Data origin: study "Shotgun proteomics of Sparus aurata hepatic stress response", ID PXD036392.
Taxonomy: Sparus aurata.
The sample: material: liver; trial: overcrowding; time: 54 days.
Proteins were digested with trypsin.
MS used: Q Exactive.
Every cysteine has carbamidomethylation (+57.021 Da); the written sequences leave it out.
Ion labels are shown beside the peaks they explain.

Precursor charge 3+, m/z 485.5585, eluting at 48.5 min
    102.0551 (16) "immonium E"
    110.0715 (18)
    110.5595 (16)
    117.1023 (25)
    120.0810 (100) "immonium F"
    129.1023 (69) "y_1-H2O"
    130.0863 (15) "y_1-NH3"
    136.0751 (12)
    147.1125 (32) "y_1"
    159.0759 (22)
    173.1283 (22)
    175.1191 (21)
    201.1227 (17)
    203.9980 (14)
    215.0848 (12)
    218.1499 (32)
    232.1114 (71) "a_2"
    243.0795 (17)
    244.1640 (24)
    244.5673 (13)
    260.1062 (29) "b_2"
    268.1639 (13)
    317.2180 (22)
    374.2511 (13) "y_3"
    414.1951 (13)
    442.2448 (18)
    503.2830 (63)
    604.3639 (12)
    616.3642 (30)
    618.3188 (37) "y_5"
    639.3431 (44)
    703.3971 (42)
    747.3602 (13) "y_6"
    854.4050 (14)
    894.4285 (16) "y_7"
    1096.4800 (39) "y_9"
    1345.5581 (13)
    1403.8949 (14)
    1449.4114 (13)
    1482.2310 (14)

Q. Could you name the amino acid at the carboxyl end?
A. That is lysine (K).

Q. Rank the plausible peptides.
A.
1. VCVSDFEDEARK (confidence 99%)
Apparently also in the isolation window: VKGEAPGLSIGEVAK [z=3] - y_2 (218.1499), y_3 (317.2180), y_5 (503.2830), y_6 (616.3642), b_7 (639.3431), y_7 (703.3971)